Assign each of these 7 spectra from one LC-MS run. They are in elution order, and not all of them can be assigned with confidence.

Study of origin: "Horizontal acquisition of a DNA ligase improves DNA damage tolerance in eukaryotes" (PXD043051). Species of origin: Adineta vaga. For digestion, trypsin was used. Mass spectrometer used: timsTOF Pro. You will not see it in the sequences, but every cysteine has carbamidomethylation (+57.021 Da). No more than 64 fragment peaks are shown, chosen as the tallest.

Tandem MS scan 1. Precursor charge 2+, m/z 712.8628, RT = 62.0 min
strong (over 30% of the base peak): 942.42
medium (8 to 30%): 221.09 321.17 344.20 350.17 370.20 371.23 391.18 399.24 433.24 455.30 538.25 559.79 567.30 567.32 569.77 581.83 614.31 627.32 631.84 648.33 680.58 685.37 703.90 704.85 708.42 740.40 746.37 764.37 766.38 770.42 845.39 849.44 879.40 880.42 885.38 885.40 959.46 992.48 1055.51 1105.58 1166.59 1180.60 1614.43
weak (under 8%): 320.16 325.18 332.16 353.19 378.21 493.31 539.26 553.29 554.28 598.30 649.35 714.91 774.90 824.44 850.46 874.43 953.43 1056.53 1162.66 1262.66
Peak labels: 627.32 y5 | 764.37 y6 +H | 879.40 y7 +D | 992.48 y8 +L | 1105.58 y9 +I | 553.29 y9++ | 320.16 b3 +YGV | 433.24 b4 +I | 746.37 y6-H2O
Suggested sequence: YGVILDHFGFEK
Assignment confidence: very likely, 90%
Could also be: none close

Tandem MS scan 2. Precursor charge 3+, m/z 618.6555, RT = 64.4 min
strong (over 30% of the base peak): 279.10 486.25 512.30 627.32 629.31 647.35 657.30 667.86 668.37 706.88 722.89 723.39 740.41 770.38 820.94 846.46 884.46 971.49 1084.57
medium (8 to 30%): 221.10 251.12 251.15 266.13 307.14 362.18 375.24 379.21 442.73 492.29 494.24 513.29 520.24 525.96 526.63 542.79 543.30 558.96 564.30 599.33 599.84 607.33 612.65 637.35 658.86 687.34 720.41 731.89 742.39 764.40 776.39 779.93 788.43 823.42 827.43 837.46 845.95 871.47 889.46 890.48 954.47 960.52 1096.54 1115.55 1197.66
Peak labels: 375.24 y3 +SIR | 512.30 y4 +H | 627.32 y5 +D | 740.41 y6 +I | 827.43 y7 +S | 884.46 y8 +G | 442.73 y8++ | 971.49 y9 +S | 486.25 y9++ | 1084.57 y10 +L | 542.79 y10++ | 1197.66 y11 +L | 599.33 y11++ | 667.86 y12++ +H | 731.89 y13++ +Q | 788.43 y14++ +I | 525.96 y14+++ | 845.95 y15++ +D | 564.30 y15+++ | 279.10 b2 +YD | 520.24 b4 +IQ | 657.30 b5 +H | 770.38 b6 +L | 723.39 y6-NH3 | 954.47 y9-NH3 | 658.86 y12-H2O++ | 722.89 y13-H2O++ | 779.93 y14-NH3++ | 1096.54 b10-H2O | 742.39 a6 | 612.65 prec-H2O+++ | 251.15 HL internal | 266.13 QH internal | 379.21 IQH internal | 492.29 IQHL internal | 494.24 DIQH internal
Suggested sequence: YDIQHLLSGSIDHSIR
Assignment confidence: near certain, 99%
Could also be: none close

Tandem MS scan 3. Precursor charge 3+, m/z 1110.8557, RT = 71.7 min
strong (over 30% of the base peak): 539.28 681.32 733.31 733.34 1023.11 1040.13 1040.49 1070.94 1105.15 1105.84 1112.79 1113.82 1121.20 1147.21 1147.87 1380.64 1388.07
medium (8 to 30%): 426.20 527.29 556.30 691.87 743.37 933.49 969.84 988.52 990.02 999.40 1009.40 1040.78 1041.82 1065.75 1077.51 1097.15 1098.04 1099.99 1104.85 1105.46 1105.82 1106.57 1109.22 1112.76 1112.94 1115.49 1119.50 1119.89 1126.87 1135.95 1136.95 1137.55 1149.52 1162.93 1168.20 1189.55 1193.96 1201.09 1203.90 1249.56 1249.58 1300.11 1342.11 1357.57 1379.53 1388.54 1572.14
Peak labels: 691.87 y12++ | 933.49 y17++ | 1098.04 y20++ +SNQ | 733.34 b6 | 1099.99 b19++ | 1249.58 b22++ +SLV | 1300.11 b23++ +T | 988.52 y18-H2O++ | 1104.85 prec-H2O+++
Suggested sequence: VISSWCNCESNQPTVADLHSLVTSNELNR
Assignment confidence: very likely, 90%
Could also be: none close

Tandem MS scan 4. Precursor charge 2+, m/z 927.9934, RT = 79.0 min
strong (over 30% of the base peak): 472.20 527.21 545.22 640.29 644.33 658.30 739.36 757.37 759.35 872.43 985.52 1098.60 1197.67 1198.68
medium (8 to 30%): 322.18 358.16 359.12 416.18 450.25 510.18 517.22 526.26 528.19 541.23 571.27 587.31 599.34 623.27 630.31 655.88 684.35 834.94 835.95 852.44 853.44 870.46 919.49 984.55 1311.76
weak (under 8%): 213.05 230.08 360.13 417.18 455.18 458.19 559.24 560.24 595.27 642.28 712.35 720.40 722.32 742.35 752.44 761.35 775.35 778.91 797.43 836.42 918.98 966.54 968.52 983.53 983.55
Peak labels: 322.18 y2 +FR | 450.25 y3 +Q | 587.31 y4 +H | 644.33 y5 +G | 759.35 y6 +D | 872.43 y7 +I | 985.52 y8 +L | 1098.60 y9 +L | 1197.67 y10 +V | 599.34 y10++ | 655.88 y11++ +L | 720.40 y12++ +E | 834.94 y14++ +ND | 416.18 b4 | 545.22 b5 +E | 658.30 b6 +L | 757.37 b7 +V | 870.46 b8 +L | 983.55 b9 +L | 527.21 b5-H2O | 528.19 b5-NH3 | 640.29 b6-H2O | 739.36 b7-H2O | 852.44 b8-H2O | 853.44 b8-NH3 | 517.22 a5 | 630.31 a6 | 918.98 prec-H2O++ | 919.49 prec-NH3++ | 230.08 ND internal | 358.16 DEL internal | 359.12 NDE internal | 458.19 VNDE internal | 472.20 NDEL internal | 1198.68 y10 isotope
Suggested sequence: SVNDELVLLIDGHQFR
Assignment confidence: near certain, 99%
Could also be: none close

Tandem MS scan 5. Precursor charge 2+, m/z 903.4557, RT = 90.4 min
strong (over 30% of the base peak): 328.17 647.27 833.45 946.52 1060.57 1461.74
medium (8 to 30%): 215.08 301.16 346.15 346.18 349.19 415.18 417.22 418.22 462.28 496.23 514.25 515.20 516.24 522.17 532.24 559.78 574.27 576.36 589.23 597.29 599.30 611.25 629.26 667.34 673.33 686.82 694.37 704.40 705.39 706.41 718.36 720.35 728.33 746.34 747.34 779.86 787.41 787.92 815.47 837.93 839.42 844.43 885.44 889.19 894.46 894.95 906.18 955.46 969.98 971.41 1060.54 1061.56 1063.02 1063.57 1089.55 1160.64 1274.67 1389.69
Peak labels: 349.19 y3 +MAK | 462.28 y4 +I | 704.40 y6 +EL | 833.45 y7 +E | 946.52 y8 +L | 1060.57 y9 +N | 1274.67 y11 +DV | 1389.69 y12 +D | 787.41 y14++ +LA | 837.93 y15++ +T | 346.18 b3 +MTL | 417.22 b4 +A | 532.24 b5 +D | 647.27 b6 +D | 746.34 b7 +V | 215.08 b2-H2O | 328.17 b3-H2O | 629.26 b6-H2O | 728.33 b7-H2O | 955.46 b9-H2O | 894.46 prec-H2O++ | 894.95 prec-NH3++ | 415.18 LADD internal
Suggested sequence: MTLADDVNLEELIMAK
Assignment confidence: near certain, 99%
Could also be: none close

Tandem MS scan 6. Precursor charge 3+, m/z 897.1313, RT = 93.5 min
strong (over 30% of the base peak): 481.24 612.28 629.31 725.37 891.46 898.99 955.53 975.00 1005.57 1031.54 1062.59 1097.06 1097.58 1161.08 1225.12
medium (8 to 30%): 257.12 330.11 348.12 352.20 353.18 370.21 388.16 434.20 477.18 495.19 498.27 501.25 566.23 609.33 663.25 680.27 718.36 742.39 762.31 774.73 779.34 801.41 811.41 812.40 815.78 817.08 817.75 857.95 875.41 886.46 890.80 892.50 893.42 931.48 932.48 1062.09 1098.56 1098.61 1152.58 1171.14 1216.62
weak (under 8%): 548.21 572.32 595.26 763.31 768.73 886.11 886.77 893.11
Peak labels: 718.36 y6 | 801.41 y14++ | 857.95 y15++ +I | 931.48 y16++ +F | 975.00 y17++ +S | 1031.54 y18++ +I | 353.18 b3 +[Gln->pyro-Glu]-QIQ | 481.24 b4 +Q
Suggested sequence: [Gln->pyro-Glu]-QIQQM[Oxidation]ISFIQQEAAEKVEEIEAK
Assignment confidence: very likely, 90%
Could also be: none close

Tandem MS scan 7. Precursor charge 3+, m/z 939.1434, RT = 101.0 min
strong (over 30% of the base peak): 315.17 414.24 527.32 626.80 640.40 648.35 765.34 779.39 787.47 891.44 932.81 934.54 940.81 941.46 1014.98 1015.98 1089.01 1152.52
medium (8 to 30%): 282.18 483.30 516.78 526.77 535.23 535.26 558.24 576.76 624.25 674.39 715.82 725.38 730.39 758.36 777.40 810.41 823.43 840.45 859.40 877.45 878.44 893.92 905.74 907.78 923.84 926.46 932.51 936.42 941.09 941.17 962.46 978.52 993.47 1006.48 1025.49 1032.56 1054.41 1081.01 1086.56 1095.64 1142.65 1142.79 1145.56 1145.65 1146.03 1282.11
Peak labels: 535.26 y4 | 648.35 y5 +L | 777.40 y6 +E | 891.44 y7 +N | 1152.52 y9 +CT | 576.76 y9++
Suggested sequence: SNVVILFFPLAFTDVCTNELCSIR
Assignment confidence: toss-up, 60%
Could also be: none close